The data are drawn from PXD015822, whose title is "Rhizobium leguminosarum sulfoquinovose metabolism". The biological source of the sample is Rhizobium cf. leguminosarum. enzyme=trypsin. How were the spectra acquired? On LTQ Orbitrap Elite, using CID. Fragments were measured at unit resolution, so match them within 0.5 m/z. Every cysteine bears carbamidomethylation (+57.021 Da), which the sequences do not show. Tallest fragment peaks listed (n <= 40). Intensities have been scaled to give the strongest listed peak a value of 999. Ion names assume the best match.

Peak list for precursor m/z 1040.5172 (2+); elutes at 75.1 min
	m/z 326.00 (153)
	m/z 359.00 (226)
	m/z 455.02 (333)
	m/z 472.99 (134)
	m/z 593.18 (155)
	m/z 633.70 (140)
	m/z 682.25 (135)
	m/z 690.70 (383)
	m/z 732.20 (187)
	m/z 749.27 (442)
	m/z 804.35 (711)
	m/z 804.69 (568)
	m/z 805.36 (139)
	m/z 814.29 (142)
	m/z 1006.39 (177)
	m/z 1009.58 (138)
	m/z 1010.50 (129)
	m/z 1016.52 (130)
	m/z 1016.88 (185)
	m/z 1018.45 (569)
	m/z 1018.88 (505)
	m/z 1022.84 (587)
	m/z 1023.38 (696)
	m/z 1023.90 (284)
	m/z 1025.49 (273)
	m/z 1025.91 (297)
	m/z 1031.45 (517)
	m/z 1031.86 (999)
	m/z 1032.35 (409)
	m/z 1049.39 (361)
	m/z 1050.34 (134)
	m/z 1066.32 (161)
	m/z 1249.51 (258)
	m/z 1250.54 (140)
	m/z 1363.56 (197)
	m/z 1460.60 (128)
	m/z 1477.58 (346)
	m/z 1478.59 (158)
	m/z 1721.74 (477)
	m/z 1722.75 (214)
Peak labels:
359.00: y3
749.27: y6
1066.32: y9
633.70: y11^2+
690.70: y12^2+
804.35: y14^2+
472.99: b4
814.29: b7
1721.74: b15
732.20: y6-17
1249.51: y11-17
1363.56: y12-17
326.00: b3-18
455.02: b4-18
682.25: b6-18
1031.86: parent-18^2+
1250.54: y11-17 isotope
1722.75: b15 isotope
First choice: [+42.0106]-SITELNNSISTESFRPSR
Probability correct: 0.90
Mods: acetylation on the N-terminus
Elemental formula: C87H142N26O33
Theoretical neutral mass: 2079.0233 Da
Error: -1.6 ppm
Share of listed intensity explained: 44%
Bond coverage: 6 of 17
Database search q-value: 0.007
Measured neutral mass: 2079.020 Da